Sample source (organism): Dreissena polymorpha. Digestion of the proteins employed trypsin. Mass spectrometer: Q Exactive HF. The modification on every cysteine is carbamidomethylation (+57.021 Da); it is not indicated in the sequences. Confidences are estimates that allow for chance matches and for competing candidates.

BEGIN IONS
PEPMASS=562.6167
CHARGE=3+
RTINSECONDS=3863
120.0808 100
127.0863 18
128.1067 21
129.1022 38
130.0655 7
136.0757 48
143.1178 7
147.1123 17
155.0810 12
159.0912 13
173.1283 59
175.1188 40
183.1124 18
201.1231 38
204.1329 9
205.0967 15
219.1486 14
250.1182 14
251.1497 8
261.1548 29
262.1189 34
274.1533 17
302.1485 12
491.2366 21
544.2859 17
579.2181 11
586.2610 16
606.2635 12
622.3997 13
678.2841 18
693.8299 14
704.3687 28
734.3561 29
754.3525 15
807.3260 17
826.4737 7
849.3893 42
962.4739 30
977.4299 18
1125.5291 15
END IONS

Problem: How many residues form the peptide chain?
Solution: Peptide length = 14 residues.

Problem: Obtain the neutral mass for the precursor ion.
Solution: 1684.828 Da, found by subtracting 1.00728 from the m/z and multiplying the difference by 3.

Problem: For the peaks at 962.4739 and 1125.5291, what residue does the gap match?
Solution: The match is tyrosine (Y): gap 163.0552, residue mass 163.0633.

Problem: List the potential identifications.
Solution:
* VTVFNYIN(deam)KDMNAR: secure, 99%

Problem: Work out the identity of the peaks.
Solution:
| m/z | ion |
|---|---|
| 175.1188 | y1 |
| 491.2366 | y4 |
| 606.2635 | y5 |
| 734.3561 | y6 |
| 849.3893 | y7 |
| 962.4739 | y8 |
| 1125.5291 | y9 |
| 693.8299 | y11 2+ |
| 201.1231 | b2 |
| 183.1124 | b2-H2O |
| 544.2859 | b5-NH3 |
| 173.1283 | a2 |
| 262.1189 | int(FN) |
| 120.0808 | F immonium |
| 136.0757 | Y immonium |

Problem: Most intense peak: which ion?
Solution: What appears at m/z 120.0808 is F immonium, namely the immonium ion of phenylalanine.